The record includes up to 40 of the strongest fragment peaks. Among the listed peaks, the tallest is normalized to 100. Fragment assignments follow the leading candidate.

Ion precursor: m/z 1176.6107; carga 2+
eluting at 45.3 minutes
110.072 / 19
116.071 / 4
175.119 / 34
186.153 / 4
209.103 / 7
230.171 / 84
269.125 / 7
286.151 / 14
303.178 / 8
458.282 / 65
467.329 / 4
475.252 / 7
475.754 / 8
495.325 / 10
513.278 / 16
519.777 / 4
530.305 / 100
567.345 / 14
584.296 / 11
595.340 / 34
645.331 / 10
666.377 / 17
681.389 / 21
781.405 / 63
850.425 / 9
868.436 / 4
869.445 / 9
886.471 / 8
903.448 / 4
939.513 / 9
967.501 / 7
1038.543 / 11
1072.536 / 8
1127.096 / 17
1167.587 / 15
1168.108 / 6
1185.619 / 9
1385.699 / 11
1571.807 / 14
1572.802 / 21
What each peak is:
175.119 → y1
303.178 → y2
530.305 → y4
645.331 → y5
886.471 → y7
1072.536 → y9
1185.619 → y10
1385.699 → y12
1571.807 → y14
458.282 → b1
595.340 → b2
666.377 → b3
781.405 → b4
868.436 → b5
967.501 → b6
1038.543 → b7
1167.587 → b8
286.151 → y2-17
513.278 → y4-17
869.445 → y7-17
850.425 → b5-18
903.448 → b14-17^2+
567.345 → a2
939.513 → a6
209.103 → HA internal
110.072 → imm. H
230.171 → tag ion
1572.802 → y14 isotope
Peptide matches:
1. [TMT6plex]-K[Succinyl]HADSVAELGEQIDNLQR, fairly high
Molecular formula: C96[13C]4H163N28[15N]O36; Error: +6.3 ppm; Backbone bonds with an ion: 14 of 17; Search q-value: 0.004

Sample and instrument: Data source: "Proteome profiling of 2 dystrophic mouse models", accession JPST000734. The material is from Mus musculus. Experimental condition: strain: C57BL/6 background; material: tibialis anterior muscle; health: mixed: healthy and Duchenne muscular dystrophy models; multiplexed genotypes: wild type, mdx, mdx52 (3 mice each); fraction: IEF fraction 24. The proteins had been digested by trypsin. How were the spectra acquired? On Q Exactive, using HCD.